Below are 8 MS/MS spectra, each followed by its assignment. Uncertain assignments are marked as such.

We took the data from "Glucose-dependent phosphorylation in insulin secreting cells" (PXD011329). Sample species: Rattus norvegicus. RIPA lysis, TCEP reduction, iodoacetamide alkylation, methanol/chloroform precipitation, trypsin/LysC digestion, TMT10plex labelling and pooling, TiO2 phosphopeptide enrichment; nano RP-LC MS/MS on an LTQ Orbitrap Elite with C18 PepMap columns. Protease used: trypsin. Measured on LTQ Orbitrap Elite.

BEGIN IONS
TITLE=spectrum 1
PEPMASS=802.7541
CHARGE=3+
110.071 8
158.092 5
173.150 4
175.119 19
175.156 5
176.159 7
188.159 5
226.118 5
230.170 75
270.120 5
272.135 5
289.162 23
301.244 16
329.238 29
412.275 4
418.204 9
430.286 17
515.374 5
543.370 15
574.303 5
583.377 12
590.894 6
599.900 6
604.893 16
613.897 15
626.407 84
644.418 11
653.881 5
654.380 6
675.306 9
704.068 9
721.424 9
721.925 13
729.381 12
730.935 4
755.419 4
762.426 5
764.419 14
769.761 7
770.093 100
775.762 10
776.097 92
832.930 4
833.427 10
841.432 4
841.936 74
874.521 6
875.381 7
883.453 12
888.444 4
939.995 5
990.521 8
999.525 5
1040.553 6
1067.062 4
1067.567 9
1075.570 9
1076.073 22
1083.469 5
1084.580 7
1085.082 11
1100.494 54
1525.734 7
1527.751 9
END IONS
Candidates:
1. (tmt)-VTLT(ph)PQK(tmt)PQAEQEENR (secure, 99%)
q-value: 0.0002 | Species: Rattus norvegicus | Residues whose order the peaks leave open: P5-Q6, P8-Q9, A10-E11, Q12-E13
Peaks accounted for: 158.092 -> y1-NH3, 175.119 -> y1, 226.118 -> int PQ, 230.170 -> intact tag, 272.135 -> y2-NH3, 289.162 -> y2, 301.244 -> a1, 329.238 -> b1, 412.275 -> b2-H2O, 418.204 -> y3, 430.286 -> b2, 515.374 -> a3, 543.370 -> b3, 583.377 -> int PQK(tmt), 604.893 -> b7-H3PO4(2+), 626.407 -> b4-H3PO4, 653.881 -> b7(2+), 654.380 -> b7(2+)+i, 675.306 -> y5, 729.381 -> y10(2+), 770.093 -> precursor-H3PO4(3+), 832.930 -> y12-H2O(2+), 833.427 -> y12-NH3(2+), 841.936 -> y12(2+), 875.381 -> y7, 883.453 -> y13-H3PO4(2+), 939.995 -> y14-H3PO4(2+), 990.521 -> y15-H3PO4(2+), 1083.469 -> y9-NH3, 1100.494 -> y9

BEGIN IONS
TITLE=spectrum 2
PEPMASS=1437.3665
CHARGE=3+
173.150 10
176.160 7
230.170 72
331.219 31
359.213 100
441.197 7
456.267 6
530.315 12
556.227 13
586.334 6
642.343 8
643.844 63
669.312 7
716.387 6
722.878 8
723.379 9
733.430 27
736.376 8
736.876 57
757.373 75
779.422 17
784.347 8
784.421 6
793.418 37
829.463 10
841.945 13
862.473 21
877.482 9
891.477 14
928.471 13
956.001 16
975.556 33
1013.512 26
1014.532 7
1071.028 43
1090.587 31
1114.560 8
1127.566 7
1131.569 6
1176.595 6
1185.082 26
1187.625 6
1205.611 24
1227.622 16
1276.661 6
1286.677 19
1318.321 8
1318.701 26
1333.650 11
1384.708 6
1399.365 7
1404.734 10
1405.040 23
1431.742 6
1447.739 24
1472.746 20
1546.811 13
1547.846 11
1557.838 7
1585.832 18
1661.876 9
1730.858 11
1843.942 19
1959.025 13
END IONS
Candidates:
1. (tmt)-EPWDGK(tmt)DGELPVEDDIDLS(ph)DVELDDLEK(tmt)DEL (secure, 99%)
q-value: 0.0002 | Residues whose order the peaks leave open: G5-K6, G8-E9, L18-D20, K28-L31
Peaks accounted for: 230.170 -> intact tag, 331.219 -> a1, 359.213 -> b1, 441.197 -> int PVED, 456.267 -> b2, 530.315 -> int DGK(tmt), 556.227 -> int PVEDD, 586.334 -> b6(2+), 642.343 -> b3, 643.844 -> b7(2+), 669.312 -> int PVEDDI, 733.430 -> y4, 736.876 -> b9(2+), 757.373 -> b4, 793.418 -> b10(2+), 841.945 -> b11(2+), 862.473 -> y5, 891.477 -> b12(2+), 928.471 -> int PWDGK(tmt)D, 956.001 -> b13(2+), 975.556 -> y6, 1013.512 -> b14(2+), 1071.028 -> b15(2+), 1090.587 -> y7, 1127.566 -> b16(2+), 1185.082 -> b17(2+), 1205.611 -> y8, 1286.677 -> b7, 1318.701 -> y9, 1333.650 -> b20-H3PO4(2+), 1447.739 -> y10, 1472.746 -> b9, 1546.811 -> y11, 1557.838 -> a10, 1585.832 -> b10, 1730.858 -> y13-H3PO4, 1843.942 -> y14-H3PO4

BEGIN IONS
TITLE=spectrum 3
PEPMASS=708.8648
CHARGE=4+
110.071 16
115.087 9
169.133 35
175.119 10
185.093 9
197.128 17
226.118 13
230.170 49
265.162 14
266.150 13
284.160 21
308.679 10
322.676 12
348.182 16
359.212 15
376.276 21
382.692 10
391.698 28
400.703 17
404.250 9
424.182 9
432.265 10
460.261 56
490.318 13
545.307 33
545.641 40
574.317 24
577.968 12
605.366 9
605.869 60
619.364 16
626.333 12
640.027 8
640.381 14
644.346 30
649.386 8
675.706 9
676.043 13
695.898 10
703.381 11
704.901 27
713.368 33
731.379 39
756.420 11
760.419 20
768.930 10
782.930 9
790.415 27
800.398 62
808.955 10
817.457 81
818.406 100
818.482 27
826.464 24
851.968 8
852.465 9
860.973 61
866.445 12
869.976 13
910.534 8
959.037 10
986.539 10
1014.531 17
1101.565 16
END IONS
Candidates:
1. (tmt)-ETPSSSPVSPQES(ph)PK(tmt)HENK(tmt) (secure, 99%)
Residues whose order the peaks leave open: P3-S4, P7-V8, P10-S13, P14-K15
Peaks accounted for: 110.071 -> imm. H, 169.133 -> int PV-CO, 185.093 -> int PS, 197.128 -> int PV, 226.118 -> int PQ, 230.170 -> intact tag, 266.150 -> int SPV-H2O, 284.160 -> int SPV, 359.212 -> b1, 376.276 -> y1, 404.250 -> y6(3+), 432.265 -> a2, 460.261 -> b2, 490.318 -> y2, 577.968 -> y10(3+), 605.869 -> y6(2+), 619.364 -> y3, 626.333 -> b4-H2O, 640.381 -> y7-H3PO4(2+), 644.346 -> b4, 703.381 -> a5, 704.901 -> y8-H3PO4(2+), 713.368 -> b5-H2O, 731.379 -> b5, 756.420 -> y4, 768.930 -> y9-H3PO4(2+), 790.415 -> a6, 800.398 -> b6-H2O, 817.457 -> y10-H3PO4(2+), 818.406 -> b6, 860.973 -> y11-H3PO4(2+), 866.445 -> y10(2+), 959.037 -> y13-H3PO4(2+), 986.539 -> a8, 1014.531 -> b8, 1101.565 -> b9

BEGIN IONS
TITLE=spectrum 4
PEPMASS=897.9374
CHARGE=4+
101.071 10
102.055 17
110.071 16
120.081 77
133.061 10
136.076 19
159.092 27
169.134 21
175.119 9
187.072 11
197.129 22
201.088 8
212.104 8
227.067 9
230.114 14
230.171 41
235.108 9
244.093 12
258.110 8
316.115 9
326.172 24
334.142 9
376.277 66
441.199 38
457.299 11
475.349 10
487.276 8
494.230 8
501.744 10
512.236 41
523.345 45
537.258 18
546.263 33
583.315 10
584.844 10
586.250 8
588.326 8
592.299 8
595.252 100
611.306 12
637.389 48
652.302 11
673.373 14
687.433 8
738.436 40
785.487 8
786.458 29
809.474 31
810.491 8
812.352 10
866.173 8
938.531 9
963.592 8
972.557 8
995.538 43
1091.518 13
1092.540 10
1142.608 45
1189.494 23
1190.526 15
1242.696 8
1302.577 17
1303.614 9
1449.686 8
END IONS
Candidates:
1. (tmt)-TS(ph)STGSSSNALFSTQAPVEDAVFGEATNFK(tmt) (outside chance, 30%)
2. (tmt)-TSS(ph)TGSSSNALFSTQAPVEDAVFGEATNFK(tmt) (outside chance, 25%)
3. (tmt)-T(ph)SSTGSSSNALFSTQAPVEDAVFGEATNFK(tmt) (outside chance, 10%)
4. (tmt)-TSSTGS(ph)SSNALFSTQAPVEDAVFGEATNFK(tmt) (outside chance, 10%)
5. something else (outside chance, 25%)
Peaks accounted for under the best match: 101.071 -> imm. Q, 102.055 -> imm. E, 120.081 -> imm. F, 230.171 -> intact tag, 258.110 -> int GEA, 316.115 -> int EDA, 326.172 -> int PVE, 334.142 -> int FGE, 376.277 -> y1, 441.199 -> int PVED, 487.276 -> b3-H3PO4, 512.236 -> int PVEDA, 523.345 -> y2, 588.326 -> b4-H3PO4, 611.306 -> int PVEDAV, 637.389 -> y3, 738.436 -> y4, 809.474 -> y5, 995.538 -> y7, 1091.518 -> b10-H3PO4, 1142.608 -> y8, 1189.494 -> b10, 1302.577 -> b11

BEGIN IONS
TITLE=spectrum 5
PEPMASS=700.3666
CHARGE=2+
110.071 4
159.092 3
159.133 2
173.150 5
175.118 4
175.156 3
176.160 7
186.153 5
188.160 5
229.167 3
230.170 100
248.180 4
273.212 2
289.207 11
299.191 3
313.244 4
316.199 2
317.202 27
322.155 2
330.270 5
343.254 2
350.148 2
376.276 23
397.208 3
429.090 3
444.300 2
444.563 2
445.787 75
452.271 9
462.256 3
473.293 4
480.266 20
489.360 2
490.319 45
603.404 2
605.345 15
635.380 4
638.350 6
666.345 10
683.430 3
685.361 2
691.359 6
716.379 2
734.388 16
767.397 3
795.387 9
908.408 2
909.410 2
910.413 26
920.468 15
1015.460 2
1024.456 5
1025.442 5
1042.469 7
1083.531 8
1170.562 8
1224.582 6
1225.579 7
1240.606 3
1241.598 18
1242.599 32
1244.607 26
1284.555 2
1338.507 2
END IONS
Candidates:
1. (tmt)-SYWEDNK(tmt) (secure, 99%)
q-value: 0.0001 | Species: Rattus norvegicus | Residues whose order the peaks leave open: none
Peaks accounted for: 159.092 -> imm. W, 230.170 -> intact tag, 289.207 -> a1, 317.202 -> b1, 322.155 -> int YW-CO, 350.148 -> int YW, 376.276 -> y1, 452.271 -> a2, 462.256 -> b2-H2O, 473.293 -> y2-NH3, 480.266 -> b2, 490.319 -> y2, 605.345 -> y3, 638.350 -> a3, 666.345 -> b3, 691.359 -> precursor-H2O(2+), 716.379 -> y4-H2O, 734.388 -> y4, 767.397 -> a4, 795.387 -> b4, 910.413 -> b5, 920.468 -> y5, 1024.456 -> b6, 1083.531 -> y6

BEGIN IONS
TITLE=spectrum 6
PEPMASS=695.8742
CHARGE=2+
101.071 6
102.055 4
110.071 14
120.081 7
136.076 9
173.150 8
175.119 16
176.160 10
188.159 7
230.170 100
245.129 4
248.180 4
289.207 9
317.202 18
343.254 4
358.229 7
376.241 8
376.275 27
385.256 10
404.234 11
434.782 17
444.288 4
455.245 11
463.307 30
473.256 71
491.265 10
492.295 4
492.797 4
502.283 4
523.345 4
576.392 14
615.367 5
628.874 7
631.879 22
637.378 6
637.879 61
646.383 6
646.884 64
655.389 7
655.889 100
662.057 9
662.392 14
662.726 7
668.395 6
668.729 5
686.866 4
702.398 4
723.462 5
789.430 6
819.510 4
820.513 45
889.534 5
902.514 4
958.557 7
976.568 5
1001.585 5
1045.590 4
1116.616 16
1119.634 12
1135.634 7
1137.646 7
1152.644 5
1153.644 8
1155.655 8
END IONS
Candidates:
1. (tmt)-SSS(ph)PFLSK(tmt) (secure, 99%)
Species: Rattus norvegicus | Residues whose order the peaks leave open: none
Peaks accounted for: 120.081 -> imm. F, 230.170 -> intact tag, 289.207 -> a1, 317.202 -> b1, 376.241 -> a2, 376.275 -> y1, 404.234 -> b2, 463.307 -> y2, 473.256 -> b3-H3PO4, 576.392 -> y3, 646.884 -> precursor-H3PO4(2+), 686.866 -> precursor-H2O(2+), 723.462 -> y4, 820.513 -> y5, 889.534 -> y6-H3PO4, 976.568 -> y7-H3PO4

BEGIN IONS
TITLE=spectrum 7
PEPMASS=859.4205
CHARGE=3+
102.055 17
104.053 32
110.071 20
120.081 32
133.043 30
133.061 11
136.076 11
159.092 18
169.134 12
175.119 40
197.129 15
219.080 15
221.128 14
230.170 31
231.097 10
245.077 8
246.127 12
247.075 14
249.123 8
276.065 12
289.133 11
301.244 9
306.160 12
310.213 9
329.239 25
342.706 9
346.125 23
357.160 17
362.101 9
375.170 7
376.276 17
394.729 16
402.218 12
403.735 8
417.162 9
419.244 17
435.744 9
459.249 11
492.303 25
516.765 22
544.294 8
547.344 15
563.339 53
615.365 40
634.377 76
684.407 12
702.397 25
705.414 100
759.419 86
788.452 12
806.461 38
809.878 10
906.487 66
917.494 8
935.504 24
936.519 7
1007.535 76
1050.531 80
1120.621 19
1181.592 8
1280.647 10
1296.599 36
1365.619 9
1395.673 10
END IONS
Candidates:
1. (tmt)-VYAAATEDMDC(cam)LTFGSPVLMR (secure, 99%)
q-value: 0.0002 | Species: Rattus norvegicus | Residues whose order the peaks leave open: P17-V18
Peaks accounted for: 102.055 -> imm. E, 104.053 -> imm. M, 120.081 -> imm. F, 133.043 -> imm. C(cam), 136.076 -> imm. Y, 169.134 -> int PV-CO, 175.119 -> y1, 197.129 -> int PV, 219.080 -> int DM-CO, 221.128 -> int TF-CO, 230.170 -> intact tag, 231.097 -> int TE, 245.077 -> int ED, 247.075 -> int DM, 249.123 -> int TF, 276.065 -> int DC(cam), 289.133 -> y2-NH3, 301.244 -> a1, 306.160 -> y2, 310.213 -> int PVL, 329.239 -> b1, 346.125 -> int TED, 357.160 -> int C(cam)LT-H2O, 362.101 -> int DMD, 375.170 -> int C(cam)LT, 402.218 -> y3-NH3, 417.162 -> int ATED, 419.244 -> y3, 492.303 -> b2, 563.339 -> b3, 615.365 -> y5, 634.377 -> b4, 702.397 -> y6, 705.414 -> b5, 759.419 -> y7, 788.452 -> b6-H2O, 806.461 -> b6, 906.487 -> y8, 917.494 -> b7-H2O, 935.504 -> b7, 1007.535 -> y9, 1050.531 -> b8, 1120.621 -> y10, 1280.647 -> y11, 1296.599 -> b10, 1395.673 -> y12

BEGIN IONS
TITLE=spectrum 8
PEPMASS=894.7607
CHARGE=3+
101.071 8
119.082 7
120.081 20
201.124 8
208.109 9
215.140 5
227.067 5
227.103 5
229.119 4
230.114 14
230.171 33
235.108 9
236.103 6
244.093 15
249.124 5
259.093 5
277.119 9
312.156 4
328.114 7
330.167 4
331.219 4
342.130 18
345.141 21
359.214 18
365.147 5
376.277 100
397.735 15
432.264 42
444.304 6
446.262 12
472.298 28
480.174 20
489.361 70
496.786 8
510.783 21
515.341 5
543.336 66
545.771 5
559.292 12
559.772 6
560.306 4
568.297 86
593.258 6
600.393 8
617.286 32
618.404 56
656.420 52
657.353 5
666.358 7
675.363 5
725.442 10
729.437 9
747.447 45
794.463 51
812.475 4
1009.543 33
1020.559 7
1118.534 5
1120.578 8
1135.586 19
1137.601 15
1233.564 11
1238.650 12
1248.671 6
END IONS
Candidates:
1. (tmt)-ELALS(ph)S(ph)PEDLTQDFEELK(tmt) (secure, 99%)
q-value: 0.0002 | Residues whose order the peaks leave open: S5-L10, D13-F14
Peaks accounted for: 101.071 -> imm. Q, 120.081 -> imm. F, 201.124 -> int DL-CO, 215.140 -> int LT, 227.103 -> int PE, 229.119 -> int DL, 230.114 -> int TQ, 230.171 -> intact tag, 244.093 -> int QD, 249.124 -> int FE-CO, 259.093 -> int EE, 277.119 -> int FE, 312.156 -> int DLT-H2O, 330.167 -> int DLT, 331.219 -> a1, 342.130 -> int PED, 345.141 -> int TQD, 359.214 -> b1, 376.277 -> y1, 444.304 -> a2, 472.298 -> b2, 489.361 -> y2, 515.341 -> a3, 543.336 -> b3, 600.393 -> y3-H2O, 618.404 -> y3, 656.420 -> b4, 725.442 -> b5-H3PO4, 729.437 -> y4-H2O, 747.447 -> y4, 1009.543 -> y6, 1118.534 -> b8-H3PO4, 1120.578 -> y7-NH3, 1137.601 -> y7, 1233.564 -> b9-H3PO4, 1238.650 -> y8